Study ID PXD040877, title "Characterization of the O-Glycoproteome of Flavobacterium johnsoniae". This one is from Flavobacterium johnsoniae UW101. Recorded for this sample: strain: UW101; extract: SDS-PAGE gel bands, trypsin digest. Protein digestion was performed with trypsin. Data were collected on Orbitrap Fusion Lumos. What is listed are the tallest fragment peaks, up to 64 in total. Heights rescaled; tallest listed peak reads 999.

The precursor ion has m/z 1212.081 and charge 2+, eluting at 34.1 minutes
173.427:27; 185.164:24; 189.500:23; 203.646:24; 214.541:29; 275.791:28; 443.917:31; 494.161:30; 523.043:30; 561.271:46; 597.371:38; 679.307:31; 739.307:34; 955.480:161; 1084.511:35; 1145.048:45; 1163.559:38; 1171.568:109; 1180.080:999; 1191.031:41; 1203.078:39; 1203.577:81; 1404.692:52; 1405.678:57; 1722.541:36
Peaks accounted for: 185.16 [a2]; 561.27 [y5]; 597.37 [b5]; 955.48 [b8]; 1084.51 [b9]; 1180.08 [prec-CH4SO++]; 1203.08 [prec-H2O++]; 1203.58 [prec-NH3++]; 1404.69 [y12-CH4SO]
Likeliest peptide: IVLRDENDELM[Oxidation]NQYLTNNGR
P(correct): 0.60